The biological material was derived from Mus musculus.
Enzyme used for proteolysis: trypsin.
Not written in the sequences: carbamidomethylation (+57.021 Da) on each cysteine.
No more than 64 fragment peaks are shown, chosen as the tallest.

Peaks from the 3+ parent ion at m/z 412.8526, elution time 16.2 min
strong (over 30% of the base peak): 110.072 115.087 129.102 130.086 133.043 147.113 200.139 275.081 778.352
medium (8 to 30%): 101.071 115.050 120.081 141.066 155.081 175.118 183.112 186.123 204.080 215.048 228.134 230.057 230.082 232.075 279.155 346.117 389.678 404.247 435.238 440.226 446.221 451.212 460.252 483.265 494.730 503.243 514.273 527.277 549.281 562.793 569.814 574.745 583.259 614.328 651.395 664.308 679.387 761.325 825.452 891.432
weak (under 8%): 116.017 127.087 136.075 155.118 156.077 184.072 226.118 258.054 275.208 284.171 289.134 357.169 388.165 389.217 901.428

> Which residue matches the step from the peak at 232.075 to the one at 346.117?
Here the gap is 114.042, a match for asparagine (N) with its residue mass of 114.043.

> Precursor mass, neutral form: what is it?
In daltons, 1235.536, from (m/z − 1.00728) × 3.

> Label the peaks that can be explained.
y1 +K at 147.11 | y2 +K at 275.21 | y3 +C at 435.24 | y4 +N at 549.28 | y5 +D at 664.31 | y6 +N at 778.35 | y6^2+ at 389.68 | y7 +L at 891.43 | y7^2+ at 446.22 | y8^2+ +N at 503.24 | y9^2+ +C at 583.26 | b2 +AC at 232.08 | b3 +N at 346.12 | y1-H2O at 129.10 | y1-NH3 at 130.09 | y6-NH3 at 761.33 | y8-NH3^2+ at 494.73 | y9-NH3^2+ at 574.75 | a2 at 204.08 | int CNL at 388.17 | immonium C(cam) at 133.04

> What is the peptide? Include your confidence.
ACNLNDNCKK (confidence 0.99)